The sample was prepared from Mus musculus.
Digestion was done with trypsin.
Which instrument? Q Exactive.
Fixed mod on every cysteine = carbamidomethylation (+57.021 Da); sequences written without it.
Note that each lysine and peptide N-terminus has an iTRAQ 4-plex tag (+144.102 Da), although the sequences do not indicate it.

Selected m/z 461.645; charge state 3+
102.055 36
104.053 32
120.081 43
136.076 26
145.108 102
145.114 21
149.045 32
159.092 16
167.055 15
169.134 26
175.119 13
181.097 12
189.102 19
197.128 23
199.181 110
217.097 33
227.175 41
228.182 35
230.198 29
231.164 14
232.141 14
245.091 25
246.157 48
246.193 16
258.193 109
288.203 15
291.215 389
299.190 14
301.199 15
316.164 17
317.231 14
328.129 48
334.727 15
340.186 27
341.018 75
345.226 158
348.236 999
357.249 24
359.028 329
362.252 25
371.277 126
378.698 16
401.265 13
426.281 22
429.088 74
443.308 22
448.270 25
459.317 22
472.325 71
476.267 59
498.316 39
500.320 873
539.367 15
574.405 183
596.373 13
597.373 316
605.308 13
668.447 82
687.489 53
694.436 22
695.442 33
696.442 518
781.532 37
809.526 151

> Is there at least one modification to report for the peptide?
No, there is none to report.

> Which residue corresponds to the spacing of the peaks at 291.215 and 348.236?
Gap: 57.021 | Match: glycine (G) | Residue mass: 57.021

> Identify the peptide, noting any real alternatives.
1) LLEPVLLLGK	confident, 99%

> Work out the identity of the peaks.
y1 at 291.22, y2 at 348.24, y3++ at 231.16, y4 at 574.41, y5 at 687.49, b1 at 258.19, b2 at 371.28, b3 at 500.32, b4 at 597.37, b5 at 696.44, b6 at 809.53, y3-H2O at 443.31, y8-NH3++ at 498.32, a1 at 230.20, a3 at 472.33, a5 at 668.45, a6 at 781.53, int(PV-CO) at 169.13, int(PV) at 197.13, int(LL-CO) at 199.18, int(LL) at 227.18, int(LEP) at 340.19, immonium E at 102.06, cleaved tag at 145.11

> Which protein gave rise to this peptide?
Small ribosomal subunit protein uS9 (Rps16, P14131), residues 51 to 60.

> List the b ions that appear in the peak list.
b1, b2, b3, b4, b5 and b6.

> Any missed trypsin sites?
Missed sites: 0.